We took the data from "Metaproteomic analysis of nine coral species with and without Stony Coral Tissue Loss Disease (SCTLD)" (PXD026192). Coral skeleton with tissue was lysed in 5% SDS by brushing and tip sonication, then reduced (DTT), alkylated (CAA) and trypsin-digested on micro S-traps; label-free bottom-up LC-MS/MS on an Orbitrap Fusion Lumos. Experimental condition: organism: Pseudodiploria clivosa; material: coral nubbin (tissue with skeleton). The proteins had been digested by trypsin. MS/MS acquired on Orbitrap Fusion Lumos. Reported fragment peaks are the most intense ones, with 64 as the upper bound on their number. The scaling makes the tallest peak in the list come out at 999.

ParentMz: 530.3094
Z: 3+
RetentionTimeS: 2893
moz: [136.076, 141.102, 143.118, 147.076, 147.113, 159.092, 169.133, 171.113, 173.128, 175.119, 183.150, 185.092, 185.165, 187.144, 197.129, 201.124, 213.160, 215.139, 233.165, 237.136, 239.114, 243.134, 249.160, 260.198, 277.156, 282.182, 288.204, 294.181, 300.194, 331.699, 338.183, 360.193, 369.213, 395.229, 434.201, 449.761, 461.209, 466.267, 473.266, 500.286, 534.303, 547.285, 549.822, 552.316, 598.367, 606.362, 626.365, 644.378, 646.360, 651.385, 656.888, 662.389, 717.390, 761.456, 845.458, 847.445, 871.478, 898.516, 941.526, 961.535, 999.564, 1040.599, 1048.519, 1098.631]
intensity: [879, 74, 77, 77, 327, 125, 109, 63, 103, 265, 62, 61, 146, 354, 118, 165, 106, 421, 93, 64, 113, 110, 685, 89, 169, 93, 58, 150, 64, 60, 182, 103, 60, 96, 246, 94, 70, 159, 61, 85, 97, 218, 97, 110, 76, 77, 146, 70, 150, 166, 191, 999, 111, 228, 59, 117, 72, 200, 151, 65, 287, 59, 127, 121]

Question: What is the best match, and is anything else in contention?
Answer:
#1 LYTLVTHVPVATFK | 99%

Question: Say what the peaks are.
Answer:
- 136.076: imm. Y
- 143.118: internal-VA-28
- 147.113: y1
- 169.133: internal-VP-28
- 171.113: internal-VA
- 173.128: internal-VT-28
- 185.165: internal-LV-28
- 187.144: internal-TL-28
- 197.129: internal-VP
- 201.124: internal-VT
- 213.160: internal-LV
- 215.139: internal-TL
- 237.136: internal-HV
- 239.114: internal-TH
- 249.160: a2
- 277.156: b2
- 294.181: y2
- 331.699: y6^2+
- 338.183: internal-VTH
- 360.193: b3-18
- 369.213: internal-PVAT
- 395.229: y3
- 449.761: y8^2+
- 466.267: y4
- 500.286: y9^2+
- 549.822: y10^2+
- 606.362: y11^2+
- 644.378: y6-18
- 656.888: y12^2+
- 662.389: y6
- 761.456: y7
- 898.516: y8
- 999.564: y9
- 1098.631: y10

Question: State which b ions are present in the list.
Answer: b2.

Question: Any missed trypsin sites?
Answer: There are none.